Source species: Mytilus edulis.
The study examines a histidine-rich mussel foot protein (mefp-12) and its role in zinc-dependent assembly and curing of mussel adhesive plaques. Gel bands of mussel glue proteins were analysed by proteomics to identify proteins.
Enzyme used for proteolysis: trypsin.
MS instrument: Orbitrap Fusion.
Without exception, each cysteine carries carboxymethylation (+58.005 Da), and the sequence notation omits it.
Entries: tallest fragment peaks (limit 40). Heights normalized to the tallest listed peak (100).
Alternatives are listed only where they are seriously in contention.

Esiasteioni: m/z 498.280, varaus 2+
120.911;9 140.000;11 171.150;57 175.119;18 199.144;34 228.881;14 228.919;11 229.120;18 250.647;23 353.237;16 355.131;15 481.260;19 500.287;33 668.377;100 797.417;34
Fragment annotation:
ion	m/z
y1 +R	175.119
y4 +PVE	500.287
y4(2+)	250.647
y6 +PA	668.377
y7 +E	797.417
b2 +VV	199.144
a2	171.150
internal-VE	229.120
Sequence: VVEPAPVER
Confidence: firm
Could also be: none found
Molecular formula: C44H74N12O14 | Monoisotopic mass: 994.5447 Da | Bond coverage: 4 of 8 | Taxon: Mytilus edulis | Measured neutral mass: 994.545 Da